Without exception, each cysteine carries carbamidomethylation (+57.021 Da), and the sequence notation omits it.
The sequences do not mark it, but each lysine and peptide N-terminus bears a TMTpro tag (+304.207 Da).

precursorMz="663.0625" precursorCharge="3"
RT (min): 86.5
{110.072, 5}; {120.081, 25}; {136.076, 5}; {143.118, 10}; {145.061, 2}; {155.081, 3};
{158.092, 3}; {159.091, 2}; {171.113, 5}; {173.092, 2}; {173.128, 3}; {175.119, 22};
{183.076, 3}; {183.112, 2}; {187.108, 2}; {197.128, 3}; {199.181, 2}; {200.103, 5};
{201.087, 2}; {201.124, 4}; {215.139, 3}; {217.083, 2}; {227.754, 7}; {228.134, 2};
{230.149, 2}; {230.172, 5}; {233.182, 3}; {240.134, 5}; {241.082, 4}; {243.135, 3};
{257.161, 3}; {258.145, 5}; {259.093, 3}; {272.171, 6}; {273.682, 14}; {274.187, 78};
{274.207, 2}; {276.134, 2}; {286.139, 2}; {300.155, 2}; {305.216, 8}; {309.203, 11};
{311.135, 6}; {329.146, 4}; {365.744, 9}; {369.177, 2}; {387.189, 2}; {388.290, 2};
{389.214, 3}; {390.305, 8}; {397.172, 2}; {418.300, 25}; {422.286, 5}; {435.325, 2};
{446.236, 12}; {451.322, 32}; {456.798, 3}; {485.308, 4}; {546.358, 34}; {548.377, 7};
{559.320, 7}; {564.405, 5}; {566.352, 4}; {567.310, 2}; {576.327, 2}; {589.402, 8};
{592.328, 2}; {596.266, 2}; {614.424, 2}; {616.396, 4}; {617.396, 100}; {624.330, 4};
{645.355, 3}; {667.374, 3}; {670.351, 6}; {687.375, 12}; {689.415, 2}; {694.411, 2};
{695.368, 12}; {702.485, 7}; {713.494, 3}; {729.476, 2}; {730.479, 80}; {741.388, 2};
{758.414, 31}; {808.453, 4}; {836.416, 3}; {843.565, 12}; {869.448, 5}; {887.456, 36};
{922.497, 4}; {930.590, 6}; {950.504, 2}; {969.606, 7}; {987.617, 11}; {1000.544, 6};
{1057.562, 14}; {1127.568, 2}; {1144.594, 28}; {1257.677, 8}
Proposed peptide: IQALISGIEAQLGDVR
P(correct): 0.90
Not ruled out: none
Modifications: only the fixed ones
Elemental formula: C81[13C]7H152N22[15N]2O27
Precursor mass error: +11.2 ppm
Matched intensity: 73%
Bonds covered: 15 of 15
From protein: Keratin, type I cytoskeletal 19 (KRT19, P08727)
Position in protein: 338-353
Measured neutral mass: 1986.166 Da
Peptide ends: one end was not made by the enzyme
Interpreted peaks: [(143.118, "internal GI-CO"), (145.061, "internal SG"), (158.092, "y1-NH3"), (171.113, "internal GI"), (173.092, "internal EA-CO"), (173.128, "internal IS-CO"), (175.119, "y1"), (183.076, "internal EA-H2O"), (183.112, "internal IS-H2O"), (200.103, "internal QA"), (201.087, "internal EA"), (201.124, "internal IS"), (215.139, "internal IE-CO"), (240.134, "internal ISG-H2O"), (243.135, "internal IE"), (257.161, "y2-NH3"), (258.145, "internal ISG"), (274.187, "y2"), (286.139, "internal LGD"), (300.155, "internal GIE"), (305.216, "tag ion"), (311.135, "internal EAQ-H2O"), (329.146, "internal EAQ"), (387.189, "internal SGIE"), (389.214, "y3"), (390.305, "a1"), (418.300, "b1"), (446.236, "y4"), (546.358, "b2"), (559.320, "y5"), (589.402, "a3"), (617.396, "b3"), (670.351, "y6-NH3"), (687.375, "y6"), (702.485, "a4"), (730.479, "b4"), (741.388, "y7-NH3"), (758.414, "y7"), (843.565, "b5"), (869.448, "y8-H2O"), (887.456, "y8"), (930.590, "b6"), (969.606, "b7-H2O"), (987.617, "b7"), (1000.544, "y9"), (1057.562, "y10"), (1127.568, "y11-NH3"), (1144.594, "y11"), (1257.677, "y12")]

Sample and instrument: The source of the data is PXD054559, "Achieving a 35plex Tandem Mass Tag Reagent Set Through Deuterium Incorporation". This sample is of Homo sapiens origin. Sample conditions: material: cells. The digestion used trypsin. Frag. method: HCD.